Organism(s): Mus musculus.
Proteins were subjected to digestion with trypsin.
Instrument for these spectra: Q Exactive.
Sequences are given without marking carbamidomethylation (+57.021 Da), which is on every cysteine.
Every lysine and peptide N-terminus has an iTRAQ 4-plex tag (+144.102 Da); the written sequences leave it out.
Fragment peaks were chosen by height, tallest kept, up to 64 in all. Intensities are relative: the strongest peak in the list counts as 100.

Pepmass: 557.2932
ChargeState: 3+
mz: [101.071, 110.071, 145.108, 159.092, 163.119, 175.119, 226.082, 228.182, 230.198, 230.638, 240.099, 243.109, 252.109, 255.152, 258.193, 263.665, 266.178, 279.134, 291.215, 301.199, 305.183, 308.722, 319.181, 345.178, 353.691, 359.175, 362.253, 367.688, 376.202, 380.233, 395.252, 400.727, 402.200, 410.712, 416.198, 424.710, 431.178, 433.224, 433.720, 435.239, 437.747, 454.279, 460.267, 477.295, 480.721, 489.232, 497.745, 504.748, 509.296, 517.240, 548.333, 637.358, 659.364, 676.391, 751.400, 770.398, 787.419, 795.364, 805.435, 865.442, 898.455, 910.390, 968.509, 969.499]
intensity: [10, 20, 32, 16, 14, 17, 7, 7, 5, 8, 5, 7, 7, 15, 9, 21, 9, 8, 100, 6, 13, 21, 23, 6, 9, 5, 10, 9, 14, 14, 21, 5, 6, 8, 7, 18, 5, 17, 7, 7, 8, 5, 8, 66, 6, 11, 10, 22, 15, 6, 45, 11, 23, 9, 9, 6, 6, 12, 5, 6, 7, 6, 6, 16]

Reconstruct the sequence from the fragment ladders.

The neutral mass of the precursor (m/z 557.2932, 3+) is 1668.858 Da.

y series, C-terminal end first, starting from the mass of water plus a proton (19.018):
y1 291.215: +272.197 = K(+144.10)
y2 477.295: +186.080 = W
y3 548.333: +71.038 = A
y4 676.391: +128.058 = Q
y5 805.435: +129.044 = E
The whole peptide (MH+) lies 864.43 above the last y ion, matching a stretch of undetermined residues

Starting from a proton (1.007), the b series reads from the N-terminus:
b1 258.193: +257.186 = L/I with the terminal +144.10
b2 395.252: +137.059 = H
b3 509.296: +114.044 = N
b4 637.358: +128.062 = Q
b5 751.400: +114.042 = N
b6 865.442: +114.042 = N

The assignment is IHNQNNEQAWK, and calculation gives its mass as 1668.858 Da. Telling L from I takes more than these masses.

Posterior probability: 0.99
Peak labels: immonium Q at 101.071 | immonium H at 110.071 | whole tag at 145.108 | immonium W at 159.092 | a1 at 230.198 | y2-NH3^2 at 230.638 | internal-NQ at 243.109 | internal-HN at 252.109 | b3^2 at 255.152 | b1 at 258.193 | y1 at 291.215 | b4^2 at 319.181 | b5-NH3^2 at 367.688 | b5^2 at 376.202 | b2 at 395.252 | b6-NH3^2 at 424.710 | b6^2 at 433.224 | y2-NH3 at 460.267 | y2 at 477.295 | b7-NH3^2 at 489.232 | b7^2 at 497.745 | b3 at 509.296 | y3 at 548.333 | b4 at 637.358 | y4-NH3 at 659.364 | y4 at 676.391 | b5 at 751.400 | y5-H2O at 787.419 | y5 at 805.435 | b6 at 865.442